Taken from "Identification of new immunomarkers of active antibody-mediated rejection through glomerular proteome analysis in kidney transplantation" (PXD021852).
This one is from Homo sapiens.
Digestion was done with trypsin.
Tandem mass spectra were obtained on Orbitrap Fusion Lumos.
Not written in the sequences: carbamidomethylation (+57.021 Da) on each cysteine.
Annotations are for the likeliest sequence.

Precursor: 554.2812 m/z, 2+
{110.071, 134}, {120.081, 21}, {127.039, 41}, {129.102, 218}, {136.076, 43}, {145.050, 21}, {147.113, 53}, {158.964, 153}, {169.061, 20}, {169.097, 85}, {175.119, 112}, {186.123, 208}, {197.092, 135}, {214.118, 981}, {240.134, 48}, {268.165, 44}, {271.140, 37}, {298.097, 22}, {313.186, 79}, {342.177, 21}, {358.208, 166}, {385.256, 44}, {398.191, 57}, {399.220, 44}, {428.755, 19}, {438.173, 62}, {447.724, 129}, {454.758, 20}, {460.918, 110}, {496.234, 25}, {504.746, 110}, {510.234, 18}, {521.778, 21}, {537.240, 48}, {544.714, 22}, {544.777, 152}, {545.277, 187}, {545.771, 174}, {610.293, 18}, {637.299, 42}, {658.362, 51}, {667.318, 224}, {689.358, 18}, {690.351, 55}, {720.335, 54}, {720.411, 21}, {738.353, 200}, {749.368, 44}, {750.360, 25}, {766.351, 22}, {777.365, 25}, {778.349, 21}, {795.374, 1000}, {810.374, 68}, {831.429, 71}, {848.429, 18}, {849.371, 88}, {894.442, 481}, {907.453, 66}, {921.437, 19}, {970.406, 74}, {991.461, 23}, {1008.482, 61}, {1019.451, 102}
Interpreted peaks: Imm-H at 110.071, y1-H2O at 129.102, y1 at 147.113, a2 at 186.123, b2-NH3 at 197.092, b2 at 214.118, NVG internal at 271.140, b3 at 313.186, NVGA internal at 342.177, y3 at 358.208, y8(2+) at 398.191, y9(2+) at 447.724, y10-NH3(2+) at 496.234, y10(2+) at 504.746, precursor-H2O(2+) at 545.277, precursor-NH3(2+) at 545.771, y5 at 610.293, y6 at 667.318, y7-H2O at 720.335, y7 at 738.353, y8-H2O at 777.365, y8-NH3 at 778.349, y8 at 795.374, y9 at 894.442, y10-NH3 at 991.461, y10 at 1008.482
Top hit: VNVGAGS(+27.99)HPNK, probability 0.90
Modified residues: formylation on S7 | Theoretical neutral mass: 1106.5469 Da | Error: +0.9 ppm | Intensity explained: 71% | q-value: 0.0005 | From protein: Filamin-A (FLNA, P21333) | Residues: 761-771 | Neutral mass: 1106.548 Da | Order not shown by the fragments: S7-H8, P9-N10